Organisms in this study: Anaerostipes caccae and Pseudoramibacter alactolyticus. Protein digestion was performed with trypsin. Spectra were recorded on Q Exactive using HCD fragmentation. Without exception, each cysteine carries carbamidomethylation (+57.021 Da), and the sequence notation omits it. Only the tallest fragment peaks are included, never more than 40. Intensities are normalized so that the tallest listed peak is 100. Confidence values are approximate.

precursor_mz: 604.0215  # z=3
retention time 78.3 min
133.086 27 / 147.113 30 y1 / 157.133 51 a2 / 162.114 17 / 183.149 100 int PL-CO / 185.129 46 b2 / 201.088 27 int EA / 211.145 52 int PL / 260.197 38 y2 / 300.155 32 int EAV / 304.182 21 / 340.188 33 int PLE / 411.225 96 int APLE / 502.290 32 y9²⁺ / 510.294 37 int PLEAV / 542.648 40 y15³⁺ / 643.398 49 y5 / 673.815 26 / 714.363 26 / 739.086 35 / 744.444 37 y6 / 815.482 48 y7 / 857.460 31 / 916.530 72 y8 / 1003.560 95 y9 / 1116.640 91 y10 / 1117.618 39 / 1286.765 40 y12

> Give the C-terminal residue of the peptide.
Lysine, symbol K.

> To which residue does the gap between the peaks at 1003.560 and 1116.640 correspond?
Between the peaks lies a gap of 113.080, matching leucine or isoleucine (L/I), for which the residue mass is 113.084.

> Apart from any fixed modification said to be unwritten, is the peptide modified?
Modifications to report: none.

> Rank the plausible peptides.
LAPLEAVLSTATHFVLK [99%]